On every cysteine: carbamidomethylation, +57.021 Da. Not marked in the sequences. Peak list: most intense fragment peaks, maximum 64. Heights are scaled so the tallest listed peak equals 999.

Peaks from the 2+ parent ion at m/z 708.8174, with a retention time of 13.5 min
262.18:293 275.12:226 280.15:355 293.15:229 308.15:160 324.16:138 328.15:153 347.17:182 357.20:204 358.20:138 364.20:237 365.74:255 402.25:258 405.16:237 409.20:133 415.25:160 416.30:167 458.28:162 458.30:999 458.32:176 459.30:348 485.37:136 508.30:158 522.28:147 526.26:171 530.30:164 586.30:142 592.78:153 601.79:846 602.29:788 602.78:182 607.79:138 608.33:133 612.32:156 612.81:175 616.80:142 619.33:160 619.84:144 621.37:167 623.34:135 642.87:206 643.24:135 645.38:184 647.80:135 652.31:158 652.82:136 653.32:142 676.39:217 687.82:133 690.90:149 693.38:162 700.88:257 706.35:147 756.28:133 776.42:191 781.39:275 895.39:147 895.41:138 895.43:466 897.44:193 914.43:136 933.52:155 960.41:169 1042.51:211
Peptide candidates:
#1 ITCFNCYPVDK - secure
Modifications: only the fixed ones
Molecular formula: C62H93N15O19S2
Calculated monoisotopic mass: 1415.6214 Da
Error: -0.8 ppm
Intensity explained: 30%
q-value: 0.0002
Protein match: Nucleoporin NUP116/NSP116 (NUP116, Q02630)
Protein positions: 1053-1063
Protein's organism: Saccharomyces cerevisiae
Neutral mass: 1415.620 Da
Order not shown by the fragments: P8-V9, D10-K11
Peak labels: 262.18: y2, 458.30: y4, 621.37: y5, 781.39: y6, 895.43: y7, 1042.51: y8, 601.79: y9^2, 652.31: y10^2, 522.28: b4, 357.20: b3-H2O, 619.33: b5-NH3, 347.17: a3

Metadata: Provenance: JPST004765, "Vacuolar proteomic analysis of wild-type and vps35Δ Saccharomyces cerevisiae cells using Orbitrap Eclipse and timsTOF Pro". The analysed material came from Saccharomyces cerevisiae. Experimental condition: strain: BY4741; material: isolated vacuoles; genotype: vps35 deletion; time: stationary phase. Peptides were produced with trypsin as the protease. Fragment masses are of low resolution, good to about 0.5 m/z.